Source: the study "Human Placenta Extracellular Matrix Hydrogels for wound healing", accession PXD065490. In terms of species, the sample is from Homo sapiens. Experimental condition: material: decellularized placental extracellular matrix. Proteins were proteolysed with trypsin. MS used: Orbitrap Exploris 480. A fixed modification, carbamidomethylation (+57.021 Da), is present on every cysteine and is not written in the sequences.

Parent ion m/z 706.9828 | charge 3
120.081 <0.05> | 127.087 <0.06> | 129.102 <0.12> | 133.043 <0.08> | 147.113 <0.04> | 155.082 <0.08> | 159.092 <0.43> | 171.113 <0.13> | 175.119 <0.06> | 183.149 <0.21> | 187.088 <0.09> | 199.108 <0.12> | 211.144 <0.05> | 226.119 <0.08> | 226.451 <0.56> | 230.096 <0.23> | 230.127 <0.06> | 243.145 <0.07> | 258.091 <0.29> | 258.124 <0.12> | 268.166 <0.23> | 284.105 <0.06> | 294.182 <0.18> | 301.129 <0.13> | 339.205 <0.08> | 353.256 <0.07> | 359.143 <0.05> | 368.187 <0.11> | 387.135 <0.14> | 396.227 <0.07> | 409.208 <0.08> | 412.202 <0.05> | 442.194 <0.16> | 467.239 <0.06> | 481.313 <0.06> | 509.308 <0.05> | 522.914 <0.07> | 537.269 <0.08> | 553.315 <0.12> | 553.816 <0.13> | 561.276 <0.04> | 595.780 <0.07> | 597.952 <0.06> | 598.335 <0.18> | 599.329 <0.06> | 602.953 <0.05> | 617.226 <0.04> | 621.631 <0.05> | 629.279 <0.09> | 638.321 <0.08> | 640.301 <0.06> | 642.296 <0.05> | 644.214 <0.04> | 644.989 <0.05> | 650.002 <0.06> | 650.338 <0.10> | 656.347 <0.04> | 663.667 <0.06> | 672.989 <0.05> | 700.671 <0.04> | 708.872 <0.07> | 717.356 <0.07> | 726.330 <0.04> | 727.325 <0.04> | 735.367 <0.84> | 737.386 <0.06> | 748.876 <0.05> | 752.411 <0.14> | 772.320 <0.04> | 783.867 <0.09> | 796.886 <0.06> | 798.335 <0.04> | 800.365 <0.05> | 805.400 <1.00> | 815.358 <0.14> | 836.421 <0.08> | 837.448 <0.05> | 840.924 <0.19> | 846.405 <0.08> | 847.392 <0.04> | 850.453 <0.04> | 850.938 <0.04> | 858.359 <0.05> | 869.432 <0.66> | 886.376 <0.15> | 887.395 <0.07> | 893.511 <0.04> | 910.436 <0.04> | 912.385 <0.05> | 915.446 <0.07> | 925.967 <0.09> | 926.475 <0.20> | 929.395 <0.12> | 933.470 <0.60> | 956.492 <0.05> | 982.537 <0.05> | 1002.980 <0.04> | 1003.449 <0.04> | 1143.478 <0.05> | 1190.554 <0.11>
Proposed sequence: (carb)-AWNKPCEPCPTPGTADFK
Probability: 0.70
Fragment assignments: immonium F = 120.081 | y1-H2O = 129.102 | immonium C(cam) = 133.043 | y1 = 147.113 | immonium W = 159.092 | y2 = 294.182 | b2 = 301.129 | y7^2 = 368.187 | int. PCE = 387.135 | y3 = 409.208 | int. PGTAD = 442.194 | y9^2 = 467.239 | y11^2 = 595.780 | y6 = 638.321 | int. PCEPC = 644.214 | y7-H2O = 717.356 | y7 = 735.367 | y8 = 836.421 | b7 = 929.395 | y9 = 933.470 | y11 = 1190.554